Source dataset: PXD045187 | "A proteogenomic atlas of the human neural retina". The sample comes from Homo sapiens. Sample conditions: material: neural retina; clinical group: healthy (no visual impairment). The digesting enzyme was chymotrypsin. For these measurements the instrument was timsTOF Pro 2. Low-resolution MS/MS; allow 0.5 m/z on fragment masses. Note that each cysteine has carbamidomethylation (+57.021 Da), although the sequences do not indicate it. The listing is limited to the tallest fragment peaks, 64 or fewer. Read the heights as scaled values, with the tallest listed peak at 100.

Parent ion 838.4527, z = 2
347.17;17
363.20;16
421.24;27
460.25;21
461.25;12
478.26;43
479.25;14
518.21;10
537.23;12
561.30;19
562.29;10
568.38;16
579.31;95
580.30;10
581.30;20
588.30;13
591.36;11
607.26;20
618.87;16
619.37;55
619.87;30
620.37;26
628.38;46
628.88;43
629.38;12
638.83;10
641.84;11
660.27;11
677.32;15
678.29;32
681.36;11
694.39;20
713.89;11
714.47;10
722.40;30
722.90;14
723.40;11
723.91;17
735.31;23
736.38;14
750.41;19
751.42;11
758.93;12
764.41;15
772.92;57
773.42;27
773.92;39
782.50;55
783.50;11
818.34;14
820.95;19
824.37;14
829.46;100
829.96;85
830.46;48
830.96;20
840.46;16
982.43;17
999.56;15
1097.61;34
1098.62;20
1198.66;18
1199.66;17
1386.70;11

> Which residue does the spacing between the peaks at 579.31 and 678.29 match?
The peaks are 98.98 apart, matching valine (V) with residue mass 99.07.

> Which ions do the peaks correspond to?
421.24: y4
478.26: y5
579.31: y6
678.29: y7
568.38: b5
681.36: b6
782.50: b7
1097.61: b10
1198.66: b11
628.38: b12 2+
1386.70: b13
722.40: b14 2+
460.25: y5-H2O
561.30: y6-H2O
764.41: b7-H2O
772.92: b15 2+ or y15-H2O 2+
829.46: parent-H2O 2+
479.25: y5 iso1
580.30: y6 iso1
783.50: b7 iso1
1098.62: b10 iso1
1199.66: b11 iso1

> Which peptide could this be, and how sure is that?
LINARLTSEVTGMGTL
Certainty: 99%
Other contenders: none found

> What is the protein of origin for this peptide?
Poly(rC)-binding protein 3 (PCBP3, P57721), residues 356 to 371.